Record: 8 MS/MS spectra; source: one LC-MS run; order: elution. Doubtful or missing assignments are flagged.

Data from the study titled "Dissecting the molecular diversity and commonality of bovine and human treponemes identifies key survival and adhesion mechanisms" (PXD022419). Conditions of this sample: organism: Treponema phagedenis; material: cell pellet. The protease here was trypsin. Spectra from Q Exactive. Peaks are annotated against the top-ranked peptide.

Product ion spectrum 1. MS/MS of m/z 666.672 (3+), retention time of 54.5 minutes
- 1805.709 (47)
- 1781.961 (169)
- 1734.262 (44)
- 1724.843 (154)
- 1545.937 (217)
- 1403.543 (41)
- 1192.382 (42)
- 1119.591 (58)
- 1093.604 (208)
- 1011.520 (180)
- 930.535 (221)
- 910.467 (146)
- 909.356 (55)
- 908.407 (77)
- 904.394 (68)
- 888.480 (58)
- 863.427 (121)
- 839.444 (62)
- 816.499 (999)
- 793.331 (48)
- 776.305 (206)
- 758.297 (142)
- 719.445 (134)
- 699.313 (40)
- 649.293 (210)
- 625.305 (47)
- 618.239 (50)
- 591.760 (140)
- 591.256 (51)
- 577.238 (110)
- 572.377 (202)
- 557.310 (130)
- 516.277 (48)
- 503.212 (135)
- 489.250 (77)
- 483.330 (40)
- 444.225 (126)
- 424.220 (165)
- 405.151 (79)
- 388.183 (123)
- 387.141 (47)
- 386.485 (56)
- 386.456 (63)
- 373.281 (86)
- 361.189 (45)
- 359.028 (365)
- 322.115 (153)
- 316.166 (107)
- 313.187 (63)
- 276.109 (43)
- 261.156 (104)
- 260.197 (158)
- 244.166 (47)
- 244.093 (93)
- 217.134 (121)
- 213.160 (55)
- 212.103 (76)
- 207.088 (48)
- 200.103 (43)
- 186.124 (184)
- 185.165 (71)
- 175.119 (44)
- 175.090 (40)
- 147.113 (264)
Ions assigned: 147.113 is y1 +K, 260.197 is y2 +L, 373.281 is y3 +L, 572.377 is y5 +AQ, 719.445 is y6 +F, 816.499 is y7 +P, 930.535 is y8 +N, 1093.604 is y9 +Y, 1724.843 is y15, 388.183 is b4, 503.212 is b5 +D, 618.239 is b6 +D, 776.305 is b8 +GT, 904.394 is b9 +K, 591.256 is b11^2+ +YN, 483.330 is y4-H2O, 758.297 is b8-H2O, 186.124 is internal-GK, 200.103 is internal-AQ, 212.103 is internal-NP, 313.187 is internal-AQL, 316.166 is internal-PFA, 444.225 is internal-PFAQ, 557.310 is internal-PFAQL, 591.760 is b11^2+ 13C
Best match: SGKDDDGTKYNPFAQLLK isolated at M+1
Reliability: almost certain
Bond coverage: 13 of 17; Measured neutral mass: 1996.994 Da (M+1 peak)

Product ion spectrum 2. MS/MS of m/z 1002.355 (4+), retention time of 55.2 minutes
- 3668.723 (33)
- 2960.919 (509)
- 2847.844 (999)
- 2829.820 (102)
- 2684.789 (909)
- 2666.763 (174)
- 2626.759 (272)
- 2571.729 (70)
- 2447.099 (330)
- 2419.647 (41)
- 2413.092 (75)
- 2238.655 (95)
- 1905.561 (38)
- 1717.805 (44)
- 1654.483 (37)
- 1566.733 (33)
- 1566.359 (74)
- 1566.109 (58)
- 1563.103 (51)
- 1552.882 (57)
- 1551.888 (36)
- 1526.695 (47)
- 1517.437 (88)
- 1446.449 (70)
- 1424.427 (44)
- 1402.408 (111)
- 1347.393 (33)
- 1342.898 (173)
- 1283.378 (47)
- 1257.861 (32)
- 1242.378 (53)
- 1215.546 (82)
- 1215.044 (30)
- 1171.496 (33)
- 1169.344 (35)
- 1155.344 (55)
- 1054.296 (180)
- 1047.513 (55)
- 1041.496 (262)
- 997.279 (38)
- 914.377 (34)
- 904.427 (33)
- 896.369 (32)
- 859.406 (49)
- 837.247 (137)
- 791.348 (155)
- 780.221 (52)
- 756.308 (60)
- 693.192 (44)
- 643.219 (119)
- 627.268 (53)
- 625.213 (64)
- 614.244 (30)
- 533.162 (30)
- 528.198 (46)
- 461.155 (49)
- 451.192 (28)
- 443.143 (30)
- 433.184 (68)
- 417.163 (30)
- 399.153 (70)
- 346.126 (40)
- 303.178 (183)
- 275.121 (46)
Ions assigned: 533.162 is y4, 693.192 is y5 +C[+57.0215], 780.221 is y6 +S, 837.247 is y7 +G, 997.279 is y8 +C[+57.0215], 1054.296 is y9 +G, 1155.344 is y10 +T, 1242.378 is y11 +S, 1402.408 is y12 +C[+57.0215], 1517.437 is y13 +D, 1654.483 is y14 +H, 2238.655 is y19, 2684.789 is y24, 1342.898 is y24^2+, 2847.844 is y25 +Y, 1424.427 is y25^2+, 2960.919 is y26 +L, 417.163 is b4, 2666.763 is y24-H2O, 2829.820 is y25-H2O, 399.153 is b4-H2O, 528.198 is b5-H2O, 643.219 is b6-H2O, 756.308 is b7-H2O, 914.377 is b9-H2O, 346.126 is internal-SEE, 461.155 is internal-SEED
Best match: EASEEDLASILYGGGC[+57.0215]DC[+57.0215]GDHDHDC[+57.0215]STGC[+57.0215]GSC[+57.0215]C[+57.0215]GC[+57.0215]H isolated at M+1
Reliability: highly likely
Bond coverage: 16 of 35; Measured neutral mass: 4005.391 Da (M+1 peak)

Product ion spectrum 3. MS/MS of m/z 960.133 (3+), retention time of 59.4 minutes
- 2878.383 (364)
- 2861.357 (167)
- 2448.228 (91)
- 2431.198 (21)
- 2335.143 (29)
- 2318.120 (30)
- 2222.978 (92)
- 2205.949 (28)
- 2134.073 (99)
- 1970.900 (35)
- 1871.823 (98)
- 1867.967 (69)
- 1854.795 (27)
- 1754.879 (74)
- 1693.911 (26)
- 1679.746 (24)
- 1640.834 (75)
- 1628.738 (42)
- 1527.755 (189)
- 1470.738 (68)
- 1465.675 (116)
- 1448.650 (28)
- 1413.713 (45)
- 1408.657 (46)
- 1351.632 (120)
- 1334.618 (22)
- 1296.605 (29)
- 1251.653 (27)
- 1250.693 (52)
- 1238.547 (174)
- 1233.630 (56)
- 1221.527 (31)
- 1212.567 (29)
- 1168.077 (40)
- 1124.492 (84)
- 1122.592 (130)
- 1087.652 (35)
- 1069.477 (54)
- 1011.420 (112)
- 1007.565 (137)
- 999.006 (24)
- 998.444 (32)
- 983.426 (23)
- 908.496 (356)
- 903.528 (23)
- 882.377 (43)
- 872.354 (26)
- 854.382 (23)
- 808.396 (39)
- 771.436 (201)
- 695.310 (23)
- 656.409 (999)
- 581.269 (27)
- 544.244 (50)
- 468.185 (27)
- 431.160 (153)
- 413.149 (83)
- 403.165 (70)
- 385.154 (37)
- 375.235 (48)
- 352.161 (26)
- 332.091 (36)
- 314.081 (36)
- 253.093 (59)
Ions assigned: 375.235 is y3 +TVR, 656.409 is y6 +PAI, 771.436 is y7 +D, 908.496 is y8 +H, 1007.565 is y9 +V, 1122.592 is y10 +D, 1413.713 is y12 +YQ, 1470.738 is y13 +G, 1527.755 is y14 +G, 1640.834 is y15 +L, 1754.879 is y16 +N, 1867.967 is y17 +L, 999.006 is y18^2+ +E, 2134.073 is y19 +H, 2335.143 is y21 +SN, 1168.077 is y21^2+, 2448.228 is y22 +L, 332.091 is b3 +C[+39.9949]ST, 431.160 is b4 +V, 544.244 is b5 +L, 882.377 is b8 +SNH, 1011.420 is b9 +E, 1238.547 is b11 +LN, 1351.632 is b12 +L, 1408.657 is b13 +G, 1465.675 is b14 +G, 1628.738 is b15 +Y, 1871.823 is b17 +QD, 1970.900 is b18 +V, 2222.978 is b20 +HD, 1233.630 is y11-NH3, 2318.120 is y21-NH3, 2431.198 is y22-NH3, 314.081 is b3-H2O, 413.149 is b4-H2O, 1221.527 is b11-NH3, 1448.650 is b14-NH3, 1854.795 is b17-NH3, 2205.949 is b20-NH3, 403.165 is a4, 854.382 is a8, 983.426 is a9, 2878.383 is precursor, 253.093 is internal-HD, 352.161 is internal-DVH, 468.185 is internal-SNHE
Best match: C[+39.9949]STVLSNHELNLGGYQDVHDPAITVR
Reliability: more likely than not
Measured neutral mass: 2877.377 Da

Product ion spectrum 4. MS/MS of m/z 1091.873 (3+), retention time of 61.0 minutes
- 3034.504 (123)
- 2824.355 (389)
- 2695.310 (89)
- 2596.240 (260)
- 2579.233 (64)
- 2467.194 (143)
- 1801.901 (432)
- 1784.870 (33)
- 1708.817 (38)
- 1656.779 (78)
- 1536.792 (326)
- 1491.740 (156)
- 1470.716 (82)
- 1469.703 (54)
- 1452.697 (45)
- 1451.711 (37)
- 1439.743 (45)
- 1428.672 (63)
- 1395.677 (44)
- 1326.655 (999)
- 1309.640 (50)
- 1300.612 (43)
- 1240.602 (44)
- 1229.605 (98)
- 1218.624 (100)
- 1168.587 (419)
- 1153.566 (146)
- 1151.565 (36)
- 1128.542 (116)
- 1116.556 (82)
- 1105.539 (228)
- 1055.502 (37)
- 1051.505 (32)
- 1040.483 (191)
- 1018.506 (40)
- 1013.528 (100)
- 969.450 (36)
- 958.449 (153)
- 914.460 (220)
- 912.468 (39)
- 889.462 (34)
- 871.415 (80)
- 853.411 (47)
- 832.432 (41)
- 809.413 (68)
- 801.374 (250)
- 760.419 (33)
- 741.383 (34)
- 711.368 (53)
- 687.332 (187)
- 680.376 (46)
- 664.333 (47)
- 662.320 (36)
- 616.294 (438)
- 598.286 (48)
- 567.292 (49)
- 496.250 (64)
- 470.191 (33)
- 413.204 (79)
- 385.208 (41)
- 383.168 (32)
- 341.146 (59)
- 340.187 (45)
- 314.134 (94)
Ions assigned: 760.419 is y6, 889.462 is y7 +E, 1018.506 is y8 +E, 1105.539 is y9 +S, 1218.624 is y10 +I, 1491.740 is y12 +C[+57.0215]L, 1801.901 is y15 +PNV, 383.168 is b4, 496.250 is b5 +I, 567.292 is b6 +A, 680.376 is b7 +L, 809.413 is b8 +E, 969.450 is b9 +C[+57.0215], 1040.483 is b10 +A, 1153.566 is b11 +L, 1240.602 is b12 +S, 1469.703 is b14 +TQ, 1784.870 is y15-NH3, 662.320 is b13-H2O^2+, 1451.711 is b14-H2O, 1452.697 is b14-NH3, 1470.716 is b14 13C
Best match: SASHIALEC[+57.0215]ALSTQPNVC[+57.0215]LISEEIENEKK isolated at M+3
Reliability: almost certain
Bond coverage: 16 of 28; Measured neutral mass: 3272.597 Da (M+3 peak)

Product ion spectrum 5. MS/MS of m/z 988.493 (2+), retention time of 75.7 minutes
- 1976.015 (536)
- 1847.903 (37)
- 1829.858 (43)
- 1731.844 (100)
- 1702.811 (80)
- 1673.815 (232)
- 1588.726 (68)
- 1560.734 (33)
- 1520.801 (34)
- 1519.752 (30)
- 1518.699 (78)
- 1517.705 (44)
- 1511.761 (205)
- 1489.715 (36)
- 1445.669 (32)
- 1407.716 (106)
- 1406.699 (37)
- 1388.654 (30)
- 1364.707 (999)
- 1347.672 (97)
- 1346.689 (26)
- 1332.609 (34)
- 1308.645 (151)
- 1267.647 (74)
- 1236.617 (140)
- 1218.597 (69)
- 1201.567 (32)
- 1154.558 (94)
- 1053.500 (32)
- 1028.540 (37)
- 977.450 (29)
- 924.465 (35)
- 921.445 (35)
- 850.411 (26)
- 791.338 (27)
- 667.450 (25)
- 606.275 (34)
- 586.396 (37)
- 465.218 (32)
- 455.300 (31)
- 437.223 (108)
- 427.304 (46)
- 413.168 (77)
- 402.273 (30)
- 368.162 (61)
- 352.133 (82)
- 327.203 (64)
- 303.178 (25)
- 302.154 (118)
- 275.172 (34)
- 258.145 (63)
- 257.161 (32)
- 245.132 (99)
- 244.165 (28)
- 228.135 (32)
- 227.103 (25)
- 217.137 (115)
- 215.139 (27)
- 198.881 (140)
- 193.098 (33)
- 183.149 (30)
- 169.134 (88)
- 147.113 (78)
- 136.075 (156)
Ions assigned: 147.113 is y1 +K, 275.172 is y2 +Q, 1154.558 is y10, 1267.647 is y11 +I, 1364.707 is y12 +P, 1511.761 is y13 +F, 1731.844 is y15 +GY, 245.132 is b2 +LM, 302.154 is b3 +G, 465.218 is b4 +Y, 1388.654 is b12, 1517.705 is b13 +E, 1588.726 is b14 +A, 1829.858 is b16 +LQ, 257.161 is y2-H2O, 258.145 is y2-NH3, 1346.689 is y12-H2O, 1347.672 is y12-NH3, 217.137 is a2, 437.223 is a4, 1560.734 is a14, 215.139 is internal-IT, 352.133 is internal-MGY, 368.162 is internal-GYF, 136.075 is immonium Y, 1518.699 is b13 13C
Best match: LMGYFPITNSLEEALQK, carrying a sodium ion in place of a proton (+21.982 Da) at an undetermined site
Reliability: highly likely
Measured neutral mass: 1974.971 Da

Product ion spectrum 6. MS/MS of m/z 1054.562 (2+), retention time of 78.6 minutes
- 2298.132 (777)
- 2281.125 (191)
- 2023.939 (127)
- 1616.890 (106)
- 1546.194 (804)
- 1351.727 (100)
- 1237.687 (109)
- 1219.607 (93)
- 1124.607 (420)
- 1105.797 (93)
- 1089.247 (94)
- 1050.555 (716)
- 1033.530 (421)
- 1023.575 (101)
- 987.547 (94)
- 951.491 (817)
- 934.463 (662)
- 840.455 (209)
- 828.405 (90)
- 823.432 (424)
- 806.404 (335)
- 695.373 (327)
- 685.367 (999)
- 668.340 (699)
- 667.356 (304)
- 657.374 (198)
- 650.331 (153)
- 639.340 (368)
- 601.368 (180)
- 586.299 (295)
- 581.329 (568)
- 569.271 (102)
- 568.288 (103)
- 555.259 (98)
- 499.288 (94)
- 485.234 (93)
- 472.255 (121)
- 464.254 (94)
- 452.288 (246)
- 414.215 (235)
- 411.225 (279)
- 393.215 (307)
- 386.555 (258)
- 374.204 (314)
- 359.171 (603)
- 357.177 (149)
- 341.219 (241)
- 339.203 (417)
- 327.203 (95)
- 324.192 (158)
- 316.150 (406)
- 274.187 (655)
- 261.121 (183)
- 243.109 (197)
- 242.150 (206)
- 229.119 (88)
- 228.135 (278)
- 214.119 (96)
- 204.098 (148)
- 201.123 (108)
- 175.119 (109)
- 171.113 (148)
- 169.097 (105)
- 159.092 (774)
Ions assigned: 204.098 is y2 +AN, 261.121 is y3 +G, 374.204 is y4 +I, 359.171 is b3 +TAW, 472.255 is b4 +L, 586.299 is b5 +N, 685.367 is b6 +V, 243.109 is y3-H2O, 357.177 is y4-NH3, 568.288 is b5-H2O, 569.271 is b5-NH3, 667.356 is b6-H2O, 668.340 is b6-NH3, 657.374 is a6, 242.150 is internal-IGA, 327.203 is internal-LNV, 339.203 is internal-PLQ, 341.219 is internal-QVI, 414.215 is internal-WLN, 452.288 is internal-PLQL, 485.234 is internal-QLEN, 581.329 is internal-PLQLE, 695.373 is internal-PLQLEN, 159.092 is immonium W
Best match: TAWLNVPLQLENQQVIGAN
Reliability: highly likely
Bond coverage: 7 of 18; Measured neutral mass: 2107.109 Da; Peptide ends: one end was not made by the enzyme

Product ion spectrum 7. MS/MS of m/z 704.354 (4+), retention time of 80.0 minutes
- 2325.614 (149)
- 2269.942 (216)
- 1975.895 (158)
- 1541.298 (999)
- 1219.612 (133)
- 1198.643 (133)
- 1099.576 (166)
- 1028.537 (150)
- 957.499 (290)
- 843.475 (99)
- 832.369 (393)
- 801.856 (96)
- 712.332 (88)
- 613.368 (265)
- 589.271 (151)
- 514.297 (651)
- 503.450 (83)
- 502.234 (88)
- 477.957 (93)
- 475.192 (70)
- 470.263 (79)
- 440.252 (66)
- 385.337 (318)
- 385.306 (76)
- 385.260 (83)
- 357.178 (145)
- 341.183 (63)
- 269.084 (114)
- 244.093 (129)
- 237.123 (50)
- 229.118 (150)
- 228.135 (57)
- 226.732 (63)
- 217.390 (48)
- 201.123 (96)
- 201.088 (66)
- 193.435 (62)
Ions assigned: 514.297 is y4, 613.368 is y5 +V, 957.499 is y8 +DTQ, 1028.537 is y9 +A, 1099.576 is y10 +A, 1198.643 is y11 +V, 244.093 is b2 +NE, 357.178 is b3 +L, 1219.612 is y23-H2O^2+, 502.234 is internal-DC[+57.0215]II
Best match: NELTAAEIAEADC[+57.0215]IIVAADTQVPLER isolated at M+2
Reliability: highly likely
Bond coverage: 8 of 25; Measured neutral mass: 2813.387 Da (M+2 peak)

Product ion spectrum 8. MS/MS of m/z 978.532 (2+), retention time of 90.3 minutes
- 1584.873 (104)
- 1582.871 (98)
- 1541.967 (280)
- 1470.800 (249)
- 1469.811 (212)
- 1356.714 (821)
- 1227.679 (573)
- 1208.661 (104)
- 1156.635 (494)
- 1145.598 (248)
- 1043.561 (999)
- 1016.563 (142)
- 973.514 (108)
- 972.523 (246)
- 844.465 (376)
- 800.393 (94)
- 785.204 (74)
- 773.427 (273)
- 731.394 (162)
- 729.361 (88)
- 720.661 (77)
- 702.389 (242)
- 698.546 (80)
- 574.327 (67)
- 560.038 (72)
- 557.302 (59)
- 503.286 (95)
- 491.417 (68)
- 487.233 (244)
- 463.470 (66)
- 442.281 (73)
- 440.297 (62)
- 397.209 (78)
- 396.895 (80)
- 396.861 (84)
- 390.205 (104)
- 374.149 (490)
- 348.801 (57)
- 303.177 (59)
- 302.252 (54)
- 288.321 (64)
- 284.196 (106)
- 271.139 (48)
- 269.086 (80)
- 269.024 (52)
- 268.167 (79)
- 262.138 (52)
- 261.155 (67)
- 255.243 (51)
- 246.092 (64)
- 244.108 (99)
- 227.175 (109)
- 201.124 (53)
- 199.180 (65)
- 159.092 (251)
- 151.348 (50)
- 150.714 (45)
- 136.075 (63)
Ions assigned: 390.205 is y4, 503.286 is y5 +I, 574.327 is y6 +A, 702.389 is y8 +GA, 773.427 is y9 +A, 844.465 is y10 +A, 972.523 is y11 +Q, 1043.561 is y12 +A, 1156.635 is y13 +L, 1227.679 is y14 +A, 1356.714 is y15 +E, 1469.811 is y16 +I, 1582.871 is y17 +L, 246.092 is b2 +NM, 374.149 is b3 +Q, 487.233 is b4 +L, 729.361 is b6 +IE, 800.393 is b7 +A, 557.302 is y6-NH3, 199.180 is internal-LI-CO, 227.175 is internal-LI, 271.139 is internal-AQA
Best match: NMQLIEALAQAAGAAIGASR
Reliability: highly likely
Bond coverage: 14 of 19; Measured neutral mass: 1955.049 Da